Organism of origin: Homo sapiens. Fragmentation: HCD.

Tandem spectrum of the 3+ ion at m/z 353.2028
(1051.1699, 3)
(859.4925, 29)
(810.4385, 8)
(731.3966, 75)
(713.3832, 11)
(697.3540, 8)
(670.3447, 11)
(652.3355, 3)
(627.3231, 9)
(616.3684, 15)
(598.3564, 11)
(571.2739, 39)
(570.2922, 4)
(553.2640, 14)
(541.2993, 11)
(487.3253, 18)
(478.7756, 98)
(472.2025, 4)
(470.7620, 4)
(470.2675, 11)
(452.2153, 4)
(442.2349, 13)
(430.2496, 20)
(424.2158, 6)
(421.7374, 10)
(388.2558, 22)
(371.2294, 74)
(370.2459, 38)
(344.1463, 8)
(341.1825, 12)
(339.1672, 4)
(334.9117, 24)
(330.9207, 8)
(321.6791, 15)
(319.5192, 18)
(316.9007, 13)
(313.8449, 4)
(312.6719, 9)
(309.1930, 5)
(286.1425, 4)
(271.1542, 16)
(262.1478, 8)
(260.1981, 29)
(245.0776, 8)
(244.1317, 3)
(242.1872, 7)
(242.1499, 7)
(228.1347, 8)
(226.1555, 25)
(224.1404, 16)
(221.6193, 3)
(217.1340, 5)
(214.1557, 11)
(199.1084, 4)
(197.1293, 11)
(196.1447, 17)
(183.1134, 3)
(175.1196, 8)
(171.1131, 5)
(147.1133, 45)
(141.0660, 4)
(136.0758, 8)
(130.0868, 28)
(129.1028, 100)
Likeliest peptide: TPKDEVQLK (prob. 0.99)
Modified residues: none
Theoretical neutral mass: 1056.5815 Da
Bond coverage: 8 of 8
Source protein: Palmitoyltransferase ZDHHC5 (ZDHHC5, Q9C0B5)
Observed mass: 1056.587 Da
Peak labels:
* 147.1133 = y1
* 260.1981 = y2
* 388.2558 = y3
* 487.3253 = y4
* 616.3684 = y5
* 731.3966 = y6
* 859.4925 = y7
* 430.2496 = y7++
* 478.7756 = y8++
* 319.5192 = y8+++
* 199.1084 = b2
* 442.2349 = b4
* 221.6193 = b4++
* 571.2739 = b5
* 286.1425 = b5++
* 670.3447 = b6
* 129.1028 = y1-H2O
* 130.0868 = y1-NH3
* 242.1872 = y2-H2O
* 370.2459 = y3-H2O
* 371.2294 = y3-NH3
* 598.3564 = y5-H2O
* 713.3832 = y6-H2O
* 421.7374 = y7-NH3++
* 470.2675 = y8-NH3++
* 309.1930 = b3-H2O
* 424.2158 = b4-H2O
* 553.2640 = b5-H2O
* 652.3355 = b6-H2O
* 171.1131 = a2
* 214.1557 = internal QL-CO
* 226.1555 = internal PK
* 228.1347 = internal VQ
* 242.1499 = internal QL
* 244.1317 = internal KD
* 245.0776 = internal DE
* 341.1825 = internal PKD
* 344.1463 = internal DEV
* 472.2025 = internal DEVQ
* 697.3540 = internal PKDEVQ